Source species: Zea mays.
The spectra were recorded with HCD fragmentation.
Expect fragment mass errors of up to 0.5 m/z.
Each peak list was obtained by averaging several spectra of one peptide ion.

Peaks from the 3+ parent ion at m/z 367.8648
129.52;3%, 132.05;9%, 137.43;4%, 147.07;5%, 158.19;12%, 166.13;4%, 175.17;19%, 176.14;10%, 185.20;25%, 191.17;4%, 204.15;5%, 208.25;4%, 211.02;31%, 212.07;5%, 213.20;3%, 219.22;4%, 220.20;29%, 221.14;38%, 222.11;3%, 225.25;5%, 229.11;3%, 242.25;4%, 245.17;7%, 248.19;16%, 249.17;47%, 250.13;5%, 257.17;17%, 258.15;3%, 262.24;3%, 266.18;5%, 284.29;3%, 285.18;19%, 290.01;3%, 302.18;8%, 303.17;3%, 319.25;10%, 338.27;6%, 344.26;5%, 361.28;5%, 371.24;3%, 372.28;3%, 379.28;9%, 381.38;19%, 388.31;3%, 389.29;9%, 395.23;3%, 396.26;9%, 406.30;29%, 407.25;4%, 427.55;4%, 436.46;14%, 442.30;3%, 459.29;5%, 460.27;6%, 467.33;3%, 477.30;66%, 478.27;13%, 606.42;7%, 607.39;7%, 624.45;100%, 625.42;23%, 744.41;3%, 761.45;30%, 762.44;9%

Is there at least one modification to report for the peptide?
No, none.

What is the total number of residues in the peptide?
Residues: 10.

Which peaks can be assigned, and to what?
175.17 -> y1 +R, 262.24 -> y2 +S, 319.25 -> y3 +G, 406.30 -> y4 +S, 477.30 -> y5 +A, 624.45 -> y6 +F, 761.45 -> y7 +H, 381.38 -> y7(2+), 158.19 -> y1-NH3, 245.17 -> y2-NH3, 302.18 -> y3-NH3, 388.31 -> y4-H2O, 389.29 -> y4-NH3, 436.46 -> y8-H2O(2+), 185.20 -> a2, 407.25 -> y4 M+1, 762.44 -> y7 M+1

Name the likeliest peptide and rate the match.
1. VLQHFASGSR [99%]

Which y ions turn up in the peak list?
y1, y2, y3, y4, y5, y6 and y7.

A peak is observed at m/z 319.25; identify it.
m/z: 319.25 | Ion: y3 | Description: the last 3 residues (GSR), charge 1+

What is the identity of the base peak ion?
m/z 624.45 corresponds to y6, i.e. the last 6 residues (FASGSR), charge 1+.